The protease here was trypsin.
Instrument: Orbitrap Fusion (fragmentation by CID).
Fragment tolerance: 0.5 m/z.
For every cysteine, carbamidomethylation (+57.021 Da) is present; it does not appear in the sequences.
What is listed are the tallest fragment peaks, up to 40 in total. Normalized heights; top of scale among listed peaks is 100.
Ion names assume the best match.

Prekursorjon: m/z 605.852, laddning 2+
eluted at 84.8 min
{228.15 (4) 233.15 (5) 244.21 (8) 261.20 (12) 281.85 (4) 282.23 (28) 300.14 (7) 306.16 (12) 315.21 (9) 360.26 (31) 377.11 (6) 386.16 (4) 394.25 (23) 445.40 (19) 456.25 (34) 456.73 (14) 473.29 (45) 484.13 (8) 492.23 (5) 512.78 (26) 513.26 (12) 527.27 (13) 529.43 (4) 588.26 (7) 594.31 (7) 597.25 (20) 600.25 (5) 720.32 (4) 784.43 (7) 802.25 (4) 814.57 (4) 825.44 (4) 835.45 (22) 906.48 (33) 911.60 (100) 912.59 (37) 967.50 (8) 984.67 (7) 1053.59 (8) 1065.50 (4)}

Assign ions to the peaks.
911.60: y9 | 912.59: y9 M+1 | 456.25: y9^2 | 282.23: b3-18 | 512.78: y10^2 | 315.21: y3 | 967.50: b10 | 244.21: y2 | 300.14: b3 | 529.43: y5 | 814.57: y8

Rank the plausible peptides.
#1 VSLPGDLTLAPK 0.99

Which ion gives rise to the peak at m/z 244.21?
m/z 244.21 is due to y2, that is, the last 2 residues (PK), charge 1+.

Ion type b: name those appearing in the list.
b3 and b10.

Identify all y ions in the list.
y2, y3, y5, y8, y9 and y10.

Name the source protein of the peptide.
C2 domain-containing protein (AB1Y20_014132, A0AB34IHM8), residues 560 to 571.